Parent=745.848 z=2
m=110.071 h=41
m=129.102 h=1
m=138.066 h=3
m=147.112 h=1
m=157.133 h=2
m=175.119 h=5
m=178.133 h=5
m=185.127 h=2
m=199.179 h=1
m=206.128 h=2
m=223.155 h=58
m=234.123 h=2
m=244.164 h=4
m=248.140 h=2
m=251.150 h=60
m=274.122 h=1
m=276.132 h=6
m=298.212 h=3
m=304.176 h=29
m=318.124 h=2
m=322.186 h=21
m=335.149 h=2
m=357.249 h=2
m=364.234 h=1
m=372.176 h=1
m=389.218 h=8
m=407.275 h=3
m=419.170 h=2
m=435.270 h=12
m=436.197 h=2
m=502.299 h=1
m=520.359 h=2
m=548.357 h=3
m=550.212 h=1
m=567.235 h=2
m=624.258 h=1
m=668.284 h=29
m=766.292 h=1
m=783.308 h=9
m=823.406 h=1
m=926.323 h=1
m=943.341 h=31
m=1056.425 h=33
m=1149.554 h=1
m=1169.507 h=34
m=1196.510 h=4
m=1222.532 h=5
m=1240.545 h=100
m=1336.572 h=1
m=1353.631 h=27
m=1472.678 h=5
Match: HLALLC[Carbamidomethyl]DTMTC[Carbamidomethyl]R (high, 99%)
Formula: C60H103N19O19S3; Intensity explained: 90%; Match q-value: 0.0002; Measured neutral mass: 1489.681 Da
Assigned peaks:
110.071 → immonium H
157.133 → internal-LA-CO
175.119 → y1
185.127 → internal-LA
223.155 → a2
251.150 → b2
274.122 → internal-LC[Carbamidomethyl]
298.212 → internal-LAL
304.176 → b3-H2O
318.124 → y2-NH3
322.186 → b3
335.149 → y2
407.275 → a4
419.170 → y3-NH3
435.270 → b4
436.197 → y3
520.359 → a5
548.357 → b5
550.212 → y4-NH3
567.235 → y4
668.284 → y5
783.308 → y6
823.406 → b7
926.323 → y7-NH3
943.341 → y7
1056.425 → y8
1169.507 → y9
1222.532 → y10-H2O
1240.545 → y10
1353.631 → y11

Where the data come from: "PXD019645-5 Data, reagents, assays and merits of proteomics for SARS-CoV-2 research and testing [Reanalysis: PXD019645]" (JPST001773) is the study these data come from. Proteins were cut into peptides with trypsin. Instrument of acquisition: Orbitrap Fusion Lumos.